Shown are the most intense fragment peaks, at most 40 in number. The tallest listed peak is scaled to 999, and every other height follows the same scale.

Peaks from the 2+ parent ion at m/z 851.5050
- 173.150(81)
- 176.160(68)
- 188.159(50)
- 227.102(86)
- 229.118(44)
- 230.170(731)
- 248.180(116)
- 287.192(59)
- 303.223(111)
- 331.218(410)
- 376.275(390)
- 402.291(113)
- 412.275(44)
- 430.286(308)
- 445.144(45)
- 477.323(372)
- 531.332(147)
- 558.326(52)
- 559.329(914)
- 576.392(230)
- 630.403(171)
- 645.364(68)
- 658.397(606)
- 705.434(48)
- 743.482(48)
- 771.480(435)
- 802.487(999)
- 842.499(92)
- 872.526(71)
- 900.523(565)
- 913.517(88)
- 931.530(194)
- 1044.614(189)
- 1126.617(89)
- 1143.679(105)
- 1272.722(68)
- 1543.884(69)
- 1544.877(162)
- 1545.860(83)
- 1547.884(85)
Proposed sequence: [TMT6plex]-TVEVLEPEVTK[TMT6plex], confident
PTMs: a TMT 6/10/11-plex tag on the N-terminus and a TMT 6/10/11-plex tag on K11 | Calculated monoisotopic mass: 1700.9966 Da | Error: -0.7 ppm | Explained intensity: 89% | Bond coverage: 10 of 10 | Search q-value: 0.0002 | Precursor neutral mass: 1700.995 Da | Stretches of unproven order: none
Peak assignments:
EP internal	227.102
VE internal	229.118
whole tag	230.170
a_1	303.223
b_1	331.218
y_1	376.275
a_2	402.291
b_2-H2O	412.275
b_2	430.286
y_2	477.323
a_3	531.332
b_3	559.329
y_3	576.392
a_4	630.403
b_4	658.397
y_4	705.434
a_5	743.482
b_5	771.480
y_5	802.487
p-H2O 2+	842.499
a_6	872.526
b_6	900.523
y_6-H2O	913.517
y_6	931.530
y_7	1044.614
b_8	1126.617
y_8	1143.679
y_9	1272.722

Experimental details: Species: Homo sapiens. Recorded for this sample: material: lung tissue; clinical group: never-smoker lung adenocarcinoma without EGFR or ALK alteration; extract: tryptic peptides, high-pH reversed-phase fraction, global proteome; fraction: 4. The digesting enzyme was trypsin. Instrument = Q Exactive; fragmentation = HCD.